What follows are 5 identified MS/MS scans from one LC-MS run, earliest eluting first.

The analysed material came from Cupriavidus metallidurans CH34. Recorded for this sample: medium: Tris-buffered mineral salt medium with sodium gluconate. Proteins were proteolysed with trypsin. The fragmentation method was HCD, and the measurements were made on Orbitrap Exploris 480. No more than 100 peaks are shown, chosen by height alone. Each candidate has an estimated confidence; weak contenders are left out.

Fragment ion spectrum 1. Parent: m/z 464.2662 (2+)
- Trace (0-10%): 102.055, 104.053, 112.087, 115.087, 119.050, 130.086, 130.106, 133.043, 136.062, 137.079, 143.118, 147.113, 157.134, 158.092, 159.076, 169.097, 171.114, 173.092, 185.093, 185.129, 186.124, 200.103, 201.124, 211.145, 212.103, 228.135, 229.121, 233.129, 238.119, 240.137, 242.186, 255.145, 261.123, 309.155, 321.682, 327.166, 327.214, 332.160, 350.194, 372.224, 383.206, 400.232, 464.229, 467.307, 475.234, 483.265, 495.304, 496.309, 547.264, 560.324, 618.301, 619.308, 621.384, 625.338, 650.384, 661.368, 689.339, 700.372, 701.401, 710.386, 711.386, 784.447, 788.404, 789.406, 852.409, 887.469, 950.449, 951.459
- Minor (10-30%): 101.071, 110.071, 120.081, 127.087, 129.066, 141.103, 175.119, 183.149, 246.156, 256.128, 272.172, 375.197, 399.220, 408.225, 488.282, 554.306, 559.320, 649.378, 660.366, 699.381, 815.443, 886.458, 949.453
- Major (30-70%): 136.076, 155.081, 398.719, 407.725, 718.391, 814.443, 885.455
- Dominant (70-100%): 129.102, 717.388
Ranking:
  IPGTAIEAR | high, 99%
Bonds covered: 8 of 8
Protein: Cysteine synthase (cysM, Q1LQF9)
Protein positions: 32-40
Peak identities: 102.055 (immonium E); 112.087 (immonium R-NH3); 158.092 (y1-NH3); 175.119 (y1); 183.149 (a2); 211.145 (b2); 238.119 (int. PGT-H2O); 246.156 (y2); 256.128 (int. PGT); 321.682 (y6-H2O++); 327.166 (int. PGTA); 350.194 (y7-H2O++); 375.197 (y3); 398.719 (y8-H2O++); 399.220 (y8-H2O++ iso1); 407.725 (y8++); 408.225 (y8++ iso1); 488.282 (y4); 559.320 (y5); 560.324 (y5 iso1); 660.366 (y6); 661.368 (y6 iso1); 699.381 (y7-H2O); 717.388 (y7); 718.391 (y7 iso1); 814.443 (y8); 815.443 (y8 iso1)
Further peaks fit a co-eluting peptide: GIRPAPGYPAC[Carbamidomethyl]PEHTVK/4 at m/z 463.24, with 147.113 (y1); 171.114 (b2); 327.214 (b3); 495.304 (b5); 649.378 (b7); 710.386 (y6)

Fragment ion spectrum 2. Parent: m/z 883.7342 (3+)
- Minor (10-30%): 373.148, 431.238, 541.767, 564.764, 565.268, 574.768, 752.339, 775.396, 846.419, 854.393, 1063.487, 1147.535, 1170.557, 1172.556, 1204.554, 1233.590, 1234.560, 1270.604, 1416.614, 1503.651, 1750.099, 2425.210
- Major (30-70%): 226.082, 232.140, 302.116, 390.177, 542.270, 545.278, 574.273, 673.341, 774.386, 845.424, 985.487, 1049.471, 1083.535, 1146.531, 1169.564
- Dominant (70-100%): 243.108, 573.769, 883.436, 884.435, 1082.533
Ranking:
  NQFAAGAHGPNSYTSPGM[Oxidation]ATQNAQGR | fairly high, 90%
Bonds covered: 12 of 25
Protein: Uncharacterized protein (Rmet_1714, Q1LMN1)
Protein positions: 92-117
Peak identities: 226.082 (b2-NH3); 232.140 (y2); 243.108 (b2); 302.116 (int. PGM[Oxidation]); 373.148 (b3-NH3); 390.177 (b3); 431.238 (y4); 541.767 (y11-CH4SO++); 545.278 (y5); 564.764 (y11-H2O++); 573.769 (y11++); 574.273 (y11++ iso1); 673.341 (y6); 752.339 (b15++); 774.386 (y7); 775.396 (y7 iso1); 845.424 (y8); 854.393 (b9); 985.487 (y10-CH4SO); 1049.471 (y10); 1082.533 (y11-CH4SO); 1083.535 (y11-CH4SO iso1); 1146.531 (y11); 1147.535 (y11 iso1); 1169.564 (y12-CH4SO); 1170.557 (y12-CH4SO iso1); 1416.614 (b14); 1503.651 (b15)

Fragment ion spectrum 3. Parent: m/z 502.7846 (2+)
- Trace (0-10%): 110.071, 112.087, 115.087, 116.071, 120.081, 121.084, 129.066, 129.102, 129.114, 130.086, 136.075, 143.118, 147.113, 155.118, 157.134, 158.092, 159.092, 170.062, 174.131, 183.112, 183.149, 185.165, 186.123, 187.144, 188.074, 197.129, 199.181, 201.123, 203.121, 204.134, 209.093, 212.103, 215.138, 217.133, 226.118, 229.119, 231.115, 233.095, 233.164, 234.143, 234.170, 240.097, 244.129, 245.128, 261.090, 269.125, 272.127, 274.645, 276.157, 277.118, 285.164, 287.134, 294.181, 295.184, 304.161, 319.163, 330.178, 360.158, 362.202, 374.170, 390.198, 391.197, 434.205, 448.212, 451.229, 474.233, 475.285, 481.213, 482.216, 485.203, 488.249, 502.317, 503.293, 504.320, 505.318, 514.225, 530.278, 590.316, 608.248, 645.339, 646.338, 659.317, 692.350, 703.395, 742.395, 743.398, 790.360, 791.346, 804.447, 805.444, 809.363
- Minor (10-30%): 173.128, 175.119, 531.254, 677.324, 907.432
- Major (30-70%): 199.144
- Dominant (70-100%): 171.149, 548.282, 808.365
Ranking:
  SITLDLQSK | fairly high, 90%
Bonds covered: 7 of 8
Protein: L-carnitine dehydratase/bile acid-inducible protein F (Rmet_2948, Q1LJ55)
Protein positions: 79-87
Peak identities: 129.102 (y1-H2O); 130.086 (y1-NH3); 147.113 (y1); 173.128 (a2); 174.131 (a2 iso1); 183.112 (b2-H2O); 201.123 (b2); 234.143 (y2); 362.202 (y3); 475.285 (y4); 530.278 (b5); 590.316 (y5); 703.395 (y6); 804.447 (y7); 805.444 (y7 iso1)
Further peaks fit a co-eluting peptide: VVMEPFER/2 at m/z 503.75, with 175.119 (y1); 199.144 (b2); 304.161 (y2); 451.229 (y3); 548.282 (y4); 677.324 (y5); 808.365 (y6); 907.432 (y7)

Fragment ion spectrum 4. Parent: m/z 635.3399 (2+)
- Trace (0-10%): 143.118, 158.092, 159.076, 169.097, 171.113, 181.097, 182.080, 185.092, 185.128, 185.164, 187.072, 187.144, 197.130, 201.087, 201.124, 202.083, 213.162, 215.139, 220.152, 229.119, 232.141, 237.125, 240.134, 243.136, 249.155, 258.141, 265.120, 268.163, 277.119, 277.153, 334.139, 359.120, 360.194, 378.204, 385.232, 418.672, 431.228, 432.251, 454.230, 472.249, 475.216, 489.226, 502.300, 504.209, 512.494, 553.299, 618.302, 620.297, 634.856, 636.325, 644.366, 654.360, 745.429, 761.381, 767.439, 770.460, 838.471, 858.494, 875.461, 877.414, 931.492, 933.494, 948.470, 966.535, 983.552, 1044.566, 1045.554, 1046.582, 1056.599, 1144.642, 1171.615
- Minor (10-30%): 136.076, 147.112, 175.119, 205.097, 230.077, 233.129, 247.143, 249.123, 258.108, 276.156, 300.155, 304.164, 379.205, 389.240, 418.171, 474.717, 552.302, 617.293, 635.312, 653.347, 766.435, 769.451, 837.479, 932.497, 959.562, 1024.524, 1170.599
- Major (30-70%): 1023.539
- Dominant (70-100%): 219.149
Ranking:
  VFGEALTYLEK | high, 99%
Bonds covered: 10 of 10
Protein: AAA+ ATPase domain-containing protein (Rmet_2668, Q1LJY5)
Protein positions: 152-162
Peak identities: 136.076 (immonium Y); 147.112 (y1); 219.149 (a2); 220.152 (a2 iso1); 247.143 (b2); 258.108 (int. GEA); 258.141 (y2-H2O); 276.156 (y2); 304.164 (b3); 334.139 (int. FGE); 360.194 (int. LTY-H2O); 378.204 (int. LTY); 389.240 (y3); 552.302 (y4); 653.347 (y5); 766.435 (y6); 767.439 (y6 iso1); 837.479 (y7); 1023.539 (y9); 1170.599 (y10)

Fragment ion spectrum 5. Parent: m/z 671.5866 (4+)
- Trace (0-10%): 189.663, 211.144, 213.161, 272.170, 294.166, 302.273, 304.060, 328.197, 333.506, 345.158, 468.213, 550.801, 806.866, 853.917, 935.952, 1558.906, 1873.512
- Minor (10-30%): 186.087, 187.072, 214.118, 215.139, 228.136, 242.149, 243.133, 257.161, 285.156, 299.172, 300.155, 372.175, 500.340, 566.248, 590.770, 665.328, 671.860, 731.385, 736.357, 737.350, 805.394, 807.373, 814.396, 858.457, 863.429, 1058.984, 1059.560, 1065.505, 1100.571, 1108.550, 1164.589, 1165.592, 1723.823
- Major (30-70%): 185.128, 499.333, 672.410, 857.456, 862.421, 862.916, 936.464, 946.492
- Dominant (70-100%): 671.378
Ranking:
  LAGAGVVNMFPHTSHVESIAVFERD | fairly high, 90%
Bonds covered: 10 of 24
Protein: 23S rRNA (uracil(1939)-C(5))-methyltransferase RlmD (rlmD, Q1LLI5)
Protein positions: 442-466
Peak identities: 185.128 (b2); 186.087 (int. GAG); 242.149 (b3); 285.156 (int. GAGV); 345.158 (int. VNM); 566.248 (y4); 665.328 (y5); 736.357 (y6); 805.394 (y14-NH3++); 853.917 (y15-NH3++); 862.421 (y15++); 862.916 (y15++ iso1); 935.952 (y16++); 936.464 (y8); 1059.560 (b21++); 1065.505 (y9); 1164.589 (y10); 1165.592 (y10 iso1); 1723.823 (y15)